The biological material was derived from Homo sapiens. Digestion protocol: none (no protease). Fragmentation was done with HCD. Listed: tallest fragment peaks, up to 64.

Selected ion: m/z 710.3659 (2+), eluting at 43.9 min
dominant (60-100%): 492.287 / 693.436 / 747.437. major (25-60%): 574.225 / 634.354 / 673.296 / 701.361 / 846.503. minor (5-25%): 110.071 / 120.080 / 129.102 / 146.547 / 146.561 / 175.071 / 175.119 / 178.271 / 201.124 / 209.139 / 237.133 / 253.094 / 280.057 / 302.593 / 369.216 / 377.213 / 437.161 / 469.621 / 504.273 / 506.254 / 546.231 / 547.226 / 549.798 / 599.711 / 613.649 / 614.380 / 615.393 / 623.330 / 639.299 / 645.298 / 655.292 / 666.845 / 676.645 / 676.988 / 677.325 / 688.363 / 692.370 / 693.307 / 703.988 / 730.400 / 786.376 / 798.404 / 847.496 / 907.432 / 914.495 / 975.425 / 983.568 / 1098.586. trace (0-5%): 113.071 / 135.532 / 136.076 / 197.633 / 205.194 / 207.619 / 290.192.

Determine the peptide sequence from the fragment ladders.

Charge 2+ and m/z 710.3659 put the neutral mass of the precursor at 1418.717 Da.

With water plus a proton (19.018) as the starting point, the y ladder from the C-terminus reads:
y1 175.119: +156.101 = R
y3 377.213: +202.094 = perhaps A + M, or C + V, or T + T (order unknown)
y4 506.254: +129.041 = E
y5 634.354: +128.100 = K
y6 747.437: +113.083 = L/I
y7 846.503: +99.066 = V
y8 983.568: +137.065 = H
y9 1098.586: +115.018 = D
Difference between MH+ and the last y ion: 321.14 = an unread stretch

b fragments, read from the N-terminus, starting with one proton (1.007):
b2 175.071: +174.064 = perhaps A + C, or S + S (order unknown)
b4 437.161: +262.090 = perhaps D + F, or M + M (order unknown)
b5 574.225: +137.064 = H
b6 673.296: +99.071 = V
b7 786.376: +113.080 = L/I

Between the cleavages of b 175.071 and y 1098.586, by the precursor mass: 147.07 = F

That gives (174.064 Da)FDHVLKE(202.094 Da)R; these steps do not settle the rest. L stands for leucine or isoleucine, which have the same mass.

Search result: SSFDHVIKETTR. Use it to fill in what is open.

SS accounts for the 174.064 gap (calc. 174.064).
TT accounts for the 202.094 gap (calc. 202.095).
Its calculated mass is 1418.715 Da, and the precursor gives 1418.717.

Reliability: very strong, 99%
Annotation: 110.07 is immonium H, 120.08 is immonium F, 175.07 is b2, 175.12 is y1, 209.14 is internal HV-28, 237.13 is internal HV, 253.09 is internal DH, 377.21 is y3, 437.16 is b4, 492.29 is y8^2+, 506.25 is y4, 546.23 is a5, 549.80 is y9^2+, 574.23 is b5, 623.33 is y10^2+, 634.35 is y5, 645.30 is a6, 655.29 is b6-18, 666.85 is y11^2+, 673.30 is b6, 701.36 is p-18^2+, 730.40 is y6-17, 747.44 is y6, 786.38 is b7, 846.50 is y7, 983.57 is y8, 1098.59 is y9